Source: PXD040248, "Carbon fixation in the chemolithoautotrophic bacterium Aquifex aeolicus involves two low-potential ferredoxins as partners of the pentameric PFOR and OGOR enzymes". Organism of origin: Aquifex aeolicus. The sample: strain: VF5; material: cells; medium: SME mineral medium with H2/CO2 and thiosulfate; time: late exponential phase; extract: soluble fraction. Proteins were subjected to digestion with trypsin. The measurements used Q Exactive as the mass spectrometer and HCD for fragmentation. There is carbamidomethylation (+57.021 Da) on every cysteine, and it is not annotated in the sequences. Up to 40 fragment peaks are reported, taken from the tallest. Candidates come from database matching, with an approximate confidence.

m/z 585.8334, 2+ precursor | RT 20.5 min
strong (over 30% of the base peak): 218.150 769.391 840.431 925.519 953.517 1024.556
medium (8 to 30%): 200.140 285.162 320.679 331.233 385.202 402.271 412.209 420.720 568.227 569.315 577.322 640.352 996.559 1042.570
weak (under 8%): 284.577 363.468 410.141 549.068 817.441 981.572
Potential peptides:
1. RVANQAEAIAK | 99%
Mods: none | Elemental formula: C49H87N17O16 | Precursor mass error: +0.5 ppm | Matched intensity: 90% | Backbone bonds with an ion: 6 of 10 | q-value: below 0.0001 | Source protein: Histidinol dehydrogenase (hisD, O66976) | Residues: 399-409 | Observed mass: 1169.652 Da | Residues the ladder does not order: R1-Q5
Fragment ions:
mz,ion
218.150,y2
331.233,y3
402.271,y4
569.315,b5
285.162,b5^2
640.352,b6
320.679,b6^2
769.391,b7
385.202,b7^2
840.431,b8
420.720,b8^2
953.517,b9
1024.556,b10
200.140,y2-H2O
412.209,b8-NH3^2
925.519,a9
996.559,a10
577.322,precursor-NH3^2